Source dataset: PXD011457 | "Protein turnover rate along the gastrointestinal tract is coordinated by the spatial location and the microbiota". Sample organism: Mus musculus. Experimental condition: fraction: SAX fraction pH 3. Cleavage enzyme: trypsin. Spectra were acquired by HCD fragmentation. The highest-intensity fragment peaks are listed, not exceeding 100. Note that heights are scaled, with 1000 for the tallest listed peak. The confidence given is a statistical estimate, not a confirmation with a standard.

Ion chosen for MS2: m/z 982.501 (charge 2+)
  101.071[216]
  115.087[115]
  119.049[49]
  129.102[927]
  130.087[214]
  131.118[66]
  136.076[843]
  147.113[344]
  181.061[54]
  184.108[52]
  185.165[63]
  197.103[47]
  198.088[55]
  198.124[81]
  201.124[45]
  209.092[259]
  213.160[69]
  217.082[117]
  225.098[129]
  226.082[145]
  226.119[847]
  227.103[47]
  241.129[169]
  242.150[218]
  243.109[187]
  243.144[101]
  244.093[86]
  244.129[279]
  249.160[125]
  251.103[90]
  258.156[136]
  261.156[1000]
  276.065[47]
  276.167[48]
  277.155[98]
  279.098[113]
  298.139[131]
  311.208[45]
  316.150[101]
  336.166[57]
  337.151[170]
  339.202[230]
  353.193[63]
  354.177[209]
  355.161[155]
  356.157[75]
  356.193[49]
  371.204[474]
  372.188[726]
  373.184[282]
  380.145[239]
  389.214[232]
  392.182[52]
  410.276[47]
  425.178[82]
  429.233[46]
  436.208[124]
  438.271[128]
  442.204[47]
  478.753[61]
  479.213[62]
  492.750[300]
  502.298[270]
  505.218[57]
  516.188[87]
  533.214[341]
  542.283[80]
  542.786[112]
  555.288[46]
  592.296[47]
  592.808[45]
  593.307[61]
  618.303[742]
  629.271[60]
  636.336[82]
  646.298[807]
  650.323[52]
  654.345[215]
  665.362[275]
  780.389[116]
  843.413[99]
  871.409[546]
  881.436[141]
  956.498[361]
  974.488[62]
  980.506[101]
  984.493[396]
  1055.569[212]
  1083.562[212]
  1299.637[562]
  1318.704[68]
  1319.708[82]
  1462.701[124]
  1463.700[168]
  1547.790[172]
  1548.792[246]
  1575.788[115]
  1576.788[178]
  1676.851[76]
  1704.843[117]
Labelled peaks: 147.113 is y1+ +K, 261.156 is y2+ +N, 389.214 is y3+ +Q, 502.298 is y4+ +L, 665.362 is y5+ +Y, 780.389 is y6+ +D, 881.436 is y7+ +T, 980.506 is y8+ +V, 1318.704 is y11+ +PQI, 258.156 is b2+ +TR, 373.184 is b3+ +D, 533.214 is b4+ +C(cam), 646.298 is b5+ +I, 871.409 is b7+ +PQ, 984.493 is b8+ +I, 492.750 is b8++, 1083.562 is b9+ +V, 542.283 is b9++, 592.808 is b10++ +T, 1299.637 is b11+ +D, 650.323 is b11++, 1462.701 is b12+ +Y, 1575.788 is b13+ +L, 129.102 is y1-H2O+, 130.087 is y1-NH3+, 243.144 is y2-H2O+, 244.129 is y2-NH3+, 371.204 is y3-H2O+, 372.188 is y3-NH3+, 241.129 is b2-NH3+, 356.157 is b3-NH3+, 516.188 is b4-NH3+, 629.271 is b5-NH3+, 843.413 is b14-H2O++, 505.218 is a4+, 618.303 is a5+, 956.498 is a8+, 1055.569 is a9+, 1547.790 is a13+, 185.165 is int(IV-CO), 198.124 is int(PQ-CO), 201.124 is int(VT), 213.160 is int(IV), 217.082 is int(TD), 226.119 is int(PQ), 242.150 is int(QI), 243.109 is int(QN), 249.160 is int(YL-CO), 251.103 is int(DY-CO), 276.065 is int(DC(cam)), 277.155 is int(YL), 279.098 is int(DY), 298.139 is int(VTD-H2O), 316.150 is int(VTD), 339.202 is int(IPQ), 356.193 is int(LQN), 380.145 is int(TDY), 392.182 is int(DYL), 429.233 is int(IVTD), 438.271 is int(PQIV), 479.213 is int(VTDY), 654.345 is int(PQIVTD), 101.071 is immonium Q, 136.076 is immonium Y, 593.307 is b10++ isotope, 1319.708 is y11+ isotope, 1463.700 is b12+ isotope, 1548.792 is a13+ isotope, 1576.788 is b13+ isotope
Likeliest peptide: TRDC(cam)IPQIVTDYLQNK
Est. probability: 99%
Competing matches: n/a
Intensity explained: 86%
Backbone bonds with an ion: 13 of 15
Source protein: Alcohol dehydrogenase 6A (class V) (Adh6a, E9Q5Z6)
Residues whose order the peaks leave open: T1-R2, P6-Q7